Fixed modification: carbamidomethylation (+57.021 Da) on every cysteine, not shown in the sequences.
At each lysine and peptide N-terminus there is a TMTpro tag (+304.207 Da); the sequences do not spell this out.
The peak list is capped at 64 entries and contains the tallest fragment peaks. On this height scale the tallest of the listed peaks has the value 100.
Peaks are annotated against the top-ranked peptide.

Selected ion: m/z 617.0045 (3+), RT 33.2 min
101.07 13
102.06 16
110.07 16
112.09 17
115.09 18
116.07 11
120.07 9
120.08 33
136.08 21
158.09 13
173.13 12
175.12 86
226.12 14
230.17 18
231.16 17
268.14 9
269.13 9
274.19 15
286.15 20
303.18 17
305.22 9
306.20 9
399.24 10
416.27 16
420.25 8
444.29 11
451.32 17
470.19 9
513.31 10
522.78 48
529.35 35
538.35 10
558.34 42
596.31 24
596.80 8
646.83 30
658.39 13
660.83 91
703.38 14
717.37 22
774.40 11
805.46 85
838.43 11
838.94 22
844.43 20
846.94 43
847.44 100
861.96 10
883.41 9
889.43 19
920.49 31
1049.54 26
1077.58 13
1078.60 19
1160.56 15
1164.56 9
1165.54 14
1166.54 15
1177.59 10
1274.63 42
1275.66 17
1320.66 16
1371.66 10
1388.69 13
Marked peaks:
175.12 y1 +R
303.18 y2 +Q
416.27 y3 +I
529.35 y4 +L
658.39 y5 +E
805.46 y6 +F
920.49 y7 +D
1049.54 y8 +E
1177.59 y9 +Q
1274.63 y10 +P
1388.69 y11 +N
231.16 b1^2+ +R
522.78 b6^2+
596.31 b7^2+ +F
1320.66 b8 +E
660.83 b8^2+
717.37 b9^2+ +L
158.09 y1-NH3
286.15 y2-NH3
399.24 y3-NH3
1160.56 y9-NH3
1371.66 y11-NH3
558.34 b2-NH3
226.12 PQ internal
470.19 PQED internal
101.07 immonium Q
102.06 immonium E
112.09 immonium R-NH3
120.08 immonium F
305.22 cleaved tag
Shortlist:
- RNPQEDFELIQR 99%
Mods: only the fixed ones; Chemical formula: C74[13C]7H130N22[15N]2O25; Mass error: +5.5 ppm; Share of listed intensity explained: 58%; Bond coverage: 11 of 11

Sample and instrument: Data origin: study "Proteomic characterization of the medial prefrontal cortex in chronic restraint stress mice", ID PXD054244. The sample material stems from Mus musculus. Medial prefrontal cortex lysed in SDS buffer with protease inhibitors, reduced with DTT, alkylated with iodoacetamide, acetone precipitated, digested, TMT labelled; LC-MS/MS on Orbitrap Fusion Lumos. Recorded for this sample: material: medial prefrontal cortex. The sample was digested using trypsin. Which instrument? Orbitrap Fusion Lumos.